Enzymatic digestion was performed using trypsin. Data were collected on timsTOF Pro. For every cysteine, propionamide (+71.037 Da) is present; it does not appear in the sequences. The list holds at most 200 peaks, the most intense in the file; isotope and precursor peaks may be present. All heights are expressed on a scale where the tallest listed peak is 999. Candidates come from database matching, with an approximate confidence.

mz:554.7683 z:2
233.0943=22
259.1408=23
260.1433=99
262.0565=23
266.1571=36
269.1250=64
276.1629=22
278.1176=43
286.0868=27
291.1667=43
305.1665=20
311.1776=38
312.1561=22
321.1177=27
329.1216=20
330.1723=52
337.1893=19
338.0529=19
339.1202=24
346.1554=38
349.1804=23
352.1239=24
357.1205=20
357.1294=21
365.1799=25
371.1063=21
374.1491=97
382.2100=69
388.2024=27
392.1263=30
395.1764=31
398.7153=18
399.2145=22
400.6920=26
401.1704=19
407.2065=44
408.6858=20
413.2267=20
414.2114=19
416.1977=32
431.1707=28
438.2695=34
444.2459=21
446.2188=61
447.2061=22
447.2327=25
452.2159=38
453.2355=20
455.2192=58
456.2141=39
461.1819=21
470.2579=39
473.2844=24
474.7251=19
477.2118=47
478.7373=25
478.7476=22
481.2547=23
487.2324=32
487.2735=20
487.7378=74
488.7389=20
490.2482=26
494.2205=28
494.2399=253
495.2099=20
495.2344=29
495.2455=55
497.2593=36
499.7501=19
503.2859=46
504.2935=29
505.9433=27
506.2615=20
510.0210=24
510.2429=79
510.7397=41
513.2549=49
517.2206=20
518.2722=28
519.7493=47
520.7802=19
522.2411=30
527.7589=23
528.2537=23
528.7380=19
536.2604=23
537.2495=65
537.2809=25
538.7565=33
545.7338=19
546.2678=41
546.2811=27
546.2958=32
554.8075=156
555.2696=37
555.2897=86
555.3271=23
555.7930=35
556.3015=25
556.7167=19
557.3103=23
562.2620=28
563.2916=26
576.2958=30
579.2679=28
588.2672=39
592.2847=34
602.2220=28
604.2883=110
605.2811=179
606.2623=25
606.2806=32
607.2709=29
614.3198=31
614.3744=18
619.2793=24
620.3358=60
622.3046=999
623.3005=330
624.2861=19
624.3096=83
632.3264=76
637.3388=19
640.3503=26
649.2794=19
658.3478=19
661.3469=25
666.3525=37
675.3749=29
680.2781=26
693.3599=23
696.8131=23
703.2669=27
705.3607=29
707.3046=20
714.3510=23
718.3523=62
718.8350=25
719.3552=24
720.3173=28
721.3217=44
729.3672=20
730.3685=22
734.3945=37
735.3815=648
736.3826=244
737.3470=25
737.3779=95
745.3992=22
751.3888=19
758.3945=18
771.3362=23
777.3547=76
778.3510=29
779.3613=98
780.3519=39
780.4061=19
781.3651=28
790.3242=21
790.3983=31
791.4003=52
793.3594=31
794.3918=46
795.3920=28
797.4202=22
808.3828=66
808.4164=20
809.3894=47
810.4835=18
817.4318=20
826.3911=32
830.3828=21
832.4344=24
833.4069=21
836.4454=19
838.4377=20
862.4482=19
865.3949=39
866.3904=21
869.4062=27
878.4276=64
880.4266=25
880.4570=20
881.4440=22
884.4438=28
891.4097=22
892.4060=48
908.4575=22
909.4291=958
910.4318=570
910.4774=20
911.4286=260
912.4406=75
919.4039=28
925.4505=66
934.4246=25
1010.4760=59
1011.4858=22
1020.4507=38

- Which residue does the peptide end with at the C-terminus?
  R (arginine).

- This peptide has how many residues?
  9 residues long.

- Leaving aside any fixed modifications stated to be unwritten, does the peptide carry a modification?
  No, there is none to report.

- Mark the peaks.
  276.1629 (y2 +TR), 407.2065 (y3 +M), 494.2399 (y4 +S), 622.3046 (y5 +Q), 735.3815 (y6 +I), 909.4291 (y7 +C), 455.2192 (y7²⁺), 374.1491 (b3 +AQC), 487.2324 (b4 +I), 934.4246 (b8), 259.1408 (y2-NH3), 477.2118 (y4-NH3), 604.2883 (y5-H2O), 605.2811 (y5-NH3), 718.3523 (y6-NH3), 891.4097 (y7-H2O), 892.4060 (y7-NH3), 446.2188 (y7-H2O²⁺), 1020.4507 (y8-NH3), 510.2429 (y8-H2O²⁺), 357.1205 (b3-NH3), 346.1554 (a3), 233.0943 (internal MT), 416.1977 (internal QCI), 495.2455 (y4 M+1), 510.7397 (y8-H2O²⁺ M+1), 606.2806 (y5-NH3 M+1), 719.3552 (y6-NH3 M+1), 736.3826 (y6 M+1), 910.4318 (y7 M+1), 911.4286 (y7 M+2)

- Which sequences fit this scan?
  AQCIQSMTR (prob. 0.99)

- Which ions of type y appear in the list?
  y2, y3, y4, y5, y6 and y7.

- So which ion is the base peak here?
  Identity of m/z 622.3046: y5 - the last 5 residues (QSMTR), charge 1+.